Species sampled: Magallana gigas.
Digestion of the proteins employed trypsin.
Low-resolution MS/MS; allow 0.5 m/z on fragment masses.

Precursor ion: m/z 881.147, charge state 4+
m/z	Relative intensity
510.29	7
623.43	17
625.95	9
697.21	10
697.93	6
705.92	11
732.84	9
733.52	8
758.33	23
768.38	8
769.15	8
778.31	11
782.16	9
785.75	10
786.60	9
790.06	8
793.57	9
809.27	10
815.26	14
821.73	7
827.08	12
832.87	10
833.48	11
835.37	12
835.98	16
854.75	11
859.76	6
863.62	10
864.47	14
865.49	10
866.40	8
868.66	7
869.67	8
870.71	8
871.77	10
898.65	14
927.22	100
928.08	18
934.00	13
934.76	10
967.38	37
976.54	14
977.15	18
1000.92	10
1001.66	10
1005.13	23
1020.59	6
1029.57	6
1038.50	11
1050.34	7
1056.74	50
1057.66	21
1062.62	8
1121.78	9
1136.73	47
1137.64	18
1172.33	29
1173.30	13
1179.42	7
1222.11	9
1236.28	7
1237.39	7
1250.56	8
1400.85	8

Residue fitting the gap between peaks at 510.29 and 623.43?
The step is 113.14; leucine or isoleucine (L/I) has residue mass 113.08 and matches it.

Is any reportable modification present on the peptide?
Yes, the peptide carries carbamidomethylation on C3, carbamidomethylation on C12 and carbamidomethylation on C13.

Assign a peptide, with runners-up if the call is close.
GFC(cam)HLYSGQEAC(cam)C(cam)VGMEAAITRDDAVITAYR (confident, 99%)

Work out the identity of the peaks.
510.29 -> y4, 623.43 -> y5, 625.95 -> b11²⁺, 705.92 -> b12²⁺, 732.84 -> y13²⁺, 758.33 -> y20³⁺, 768.38 -> y14²⁺, 778.31 -> b6, 785.75 -> b13²⁺, 793.57 -> y7, 832.87 -> y15²⁺, 835.37 -> b14²⁺, 898.65 -> y16²⁺, 927.22 -> y17²⁺, 967.38 -> b26³⁺, 976.54 -> y18²⁺, 1020.59 -> b18-H2O²⁺, 1029.57 -> b18²⁺, 1050.34 -> b9, 1056.74 -> y19²⁺, 1121.78 -> b20²⁺, 1136.73 -> y20²⁺, 1172.33 -> y21²⁺ or b21²⁺, 1250.56 -> b11, 1400.85 -> b25²⁺

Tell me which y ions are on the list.
y4, y5, y7, y13, y14, y15, y16, y17, y18, y19 and y20.

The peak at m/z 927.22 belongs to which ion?
m/z 927.22 corresponds to y17²⁺, i.e. the last 17 residues (GMEAAITRDDAVITAYR), charge 2+.